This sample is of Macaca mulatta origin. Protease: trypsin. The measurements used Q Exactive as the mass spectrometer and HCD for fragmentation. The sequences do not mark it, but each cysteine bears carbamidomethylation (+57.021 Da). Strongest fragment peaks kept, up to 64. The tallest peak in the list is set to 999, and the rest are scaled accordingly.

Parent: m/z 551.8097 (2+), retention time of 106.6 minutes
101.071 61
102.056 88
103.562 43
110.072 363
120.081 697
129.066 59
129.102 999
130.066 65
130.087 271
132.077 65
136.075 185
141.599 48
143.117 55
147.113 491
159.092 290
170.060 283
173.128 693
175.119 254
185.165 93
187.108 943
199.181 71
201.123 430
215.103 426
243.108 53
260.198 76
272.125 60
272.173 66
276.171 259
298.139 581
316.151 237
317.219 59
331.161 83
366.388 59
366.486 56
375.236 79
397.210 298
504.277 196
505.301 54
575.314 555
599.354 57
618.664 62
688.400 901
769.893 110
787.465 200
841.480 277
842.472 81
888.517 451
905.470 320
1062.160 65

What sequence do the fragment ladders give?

The uncharged mass of the precursor at m/z 551.8097 (2+) is 1101.605 Da.

Stepping through the y ions from the C-terminus, beginning from water plus a proton (19.018):
y1 175.119: +156.101 = R
y3 375.236: +200.117 = perhaps L/I + S, or T + V (order unknown)
y4 504.277: +129.041 = E
y5 575.314: +71.037 = A
y6 688.400: +113.086 = L/I
y7 787.465: +99.065 = V
y8 888.517: +101.052 = T
The whole peptide (MH+) lies 214.10 above the last y ion, matching perhaps D + V (order unknown)

The b ladder begins at 1.007 (a proton) and is read from the N-terminus:
b2 215.103: +214.096 = perhaps D + V (order unknown)
b3 316.151: +101.048 = T

Result: <gap 214.096>TVLAE<gap 200.117>R, incomplete where a mass is shown. L = Leu or Ile.

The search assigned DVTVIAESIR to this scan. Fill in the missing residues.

214.096: DV, 214.095 by calculation
200.117: SI, 200.116 by calculation
The whole peptide comes to 1101.603 Da, against 1101.605 measured.

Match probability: 99%
Labelled peaks: y_1 (175.119) | y_3 (375.236) | y_4 (504.277) | y_5 (575.314) | y_6 (688.400) | y_7 (787.465) | y_8 (888.517) | b_2 (215.103) | b_3 (316.151) | b_3-H2O (298.139) | b_4-H2O (397.210) | a_2 (187.108) | internal VT-CO (173.128) | internal VT (201.123) | imm. E (102.056)